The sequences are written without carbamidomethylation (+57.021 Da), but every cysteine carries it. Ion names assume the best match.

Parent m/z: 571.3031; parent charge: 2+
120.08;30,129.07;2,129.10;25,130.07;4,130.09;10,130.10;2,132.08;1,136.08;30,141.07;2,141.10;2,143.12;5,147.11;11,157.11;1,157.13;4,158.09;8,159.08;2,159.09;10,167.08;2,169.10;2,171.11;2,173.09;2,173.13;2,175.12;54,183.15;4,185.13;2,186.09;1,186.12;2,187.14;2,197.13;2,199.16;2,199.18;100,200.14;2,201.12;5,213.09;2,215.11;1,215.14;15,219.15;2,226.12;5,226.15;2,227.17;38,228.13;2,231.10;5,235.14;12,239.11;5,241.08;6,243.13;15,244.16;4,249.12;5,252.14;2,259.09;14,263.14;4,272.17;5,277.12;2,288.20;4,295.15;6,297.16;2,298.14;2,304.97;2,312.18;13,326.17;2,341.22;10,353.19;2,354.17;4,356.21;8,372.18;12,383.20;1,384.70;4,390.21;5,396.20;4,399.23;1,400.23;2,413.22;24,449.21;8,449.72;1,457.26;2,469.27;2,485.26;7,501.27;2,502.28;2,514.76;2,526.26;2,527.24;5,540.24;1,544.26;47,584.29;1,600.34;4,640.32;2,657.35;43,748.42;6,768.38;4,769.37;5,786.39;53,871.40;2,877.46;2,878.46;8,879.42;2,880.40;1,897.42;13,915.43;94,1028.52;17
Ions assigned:
y1 +R: 175.12
y2 +H: 312.18
y3 +T: 413.22
y4 +M: 544.26
y5 +I: 657.35
y6 +E: 786.39
y7 +E: 915.43
y8 +L: 1028.52
y8++: 514.76
b2 +LL: 227.17
b3 +E: 356.21
b4 +E: 485.26
y1-H2O: 157.11
y1-NH3: 158.09
y2-NH3: 295.15
y3-NH3: 396.20
y4-NH3: 527.24
y5-NH3: 640.32
y6-H2O: 768.38
y6-H2O++: 384.70
y7-H2O: 897.42
y7-H2O++: 449.21
a2: 199.18
int LE-CO: 215.14
int EE-CO: 231.10
int TH: 239.11
int EE-H2O: 241.08
int LE: 243.13
int EE: 259.09
int LEE-H2O: 354.17
int LEE: 372.18
Proposed sequence: LLEEIMTHR
Estimated probability: 99%
Other contenders: none
Calculated monoisotopic mass: 1140.5961 Da
Error: -3.9 ppm
Cleavages seen: 8 of 8
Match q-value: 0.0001
From protein: Structural maintenance of chromosomes protein 6 (Smc6, Q924W5)
Organism: Mus musculus
Measured neutral mass: 1140.592 Da
Order not fixed by the main ion series: none

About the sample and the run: Sample source (organism): Mus musculus. The sample: material: male germ cells; fraction: fraction 3. Cleaved with trypsin. Instrument = Q Exactive HF; fragmentation = HCD.